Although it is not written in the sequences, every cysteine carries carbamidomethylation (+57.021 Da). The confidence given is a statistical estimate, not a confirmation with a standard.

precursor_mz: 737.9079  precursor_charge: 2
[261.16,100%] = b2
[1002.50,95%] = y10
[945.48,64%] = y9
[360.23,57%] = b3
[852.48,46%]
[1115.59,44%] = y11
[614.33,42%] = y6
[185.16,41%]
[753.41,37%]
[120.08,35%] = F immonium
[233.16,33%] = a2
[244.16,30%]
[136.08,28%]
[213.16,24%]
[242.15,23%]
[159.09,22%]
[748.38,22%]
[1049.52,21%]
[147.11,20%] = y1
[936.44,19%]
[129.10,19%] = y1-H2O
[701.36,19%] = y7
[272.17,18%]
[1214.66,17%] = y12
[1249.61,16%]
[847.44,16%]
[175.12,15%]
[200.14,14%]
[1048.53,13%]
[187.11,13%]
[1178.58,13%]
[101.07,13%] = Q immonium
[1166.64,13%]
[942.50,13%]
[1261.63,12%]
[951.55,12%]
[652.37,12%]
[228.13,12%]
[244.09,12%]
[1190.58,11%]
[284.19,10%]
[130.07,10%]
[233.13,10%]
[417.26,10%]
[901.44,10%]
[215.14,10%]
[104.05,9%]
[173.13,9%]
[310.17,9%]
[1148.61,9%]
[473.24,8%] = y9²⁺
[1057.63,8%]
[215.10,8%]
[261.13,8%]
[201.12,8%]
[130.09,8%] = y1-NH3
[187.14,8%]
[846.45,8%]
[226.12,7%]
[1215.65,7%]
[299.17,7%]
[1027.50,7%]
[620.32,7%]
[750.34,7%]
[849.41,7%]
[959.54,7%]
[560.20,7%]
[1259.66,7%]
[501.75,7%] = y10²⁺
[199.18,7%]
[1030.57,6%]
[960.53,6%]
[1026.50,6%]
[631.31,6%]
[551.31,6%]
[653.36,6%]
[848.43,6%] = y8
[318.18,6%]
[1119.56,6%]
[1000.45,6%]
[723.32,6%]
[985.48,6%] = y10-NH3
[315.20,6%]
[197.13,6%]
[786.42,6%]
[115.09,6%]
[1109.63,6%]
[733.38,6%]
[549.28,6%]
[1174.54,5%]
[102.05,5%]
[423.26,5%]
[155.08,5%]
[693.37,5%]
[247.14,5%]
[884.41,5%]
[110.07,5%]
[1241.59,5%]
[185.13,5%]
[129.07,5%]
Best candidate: IFVLGPFSPGQGQK, 0.99
Mods: none; Chemical formula: C70H107N17O18; Calculated monoisotopic mass: 1473.7980 Da; Mass error: +2.2 ppm
Another precursor seems to contribute: GAIYNGPQGWGGTVVTTQLYK (3+), giving b2 129.07, b3 242.15, y2 310.17, y3 423.26, y4 551.31, y5 652.37, y6 753.41, y7 852.48, y8 951.55, y10 1109.63, y11 1166.64

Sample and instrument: Proteins were subjected to digestion with trypsin. The instrument was Orbitrap Exploris 480, and the fragmentation method was HCD.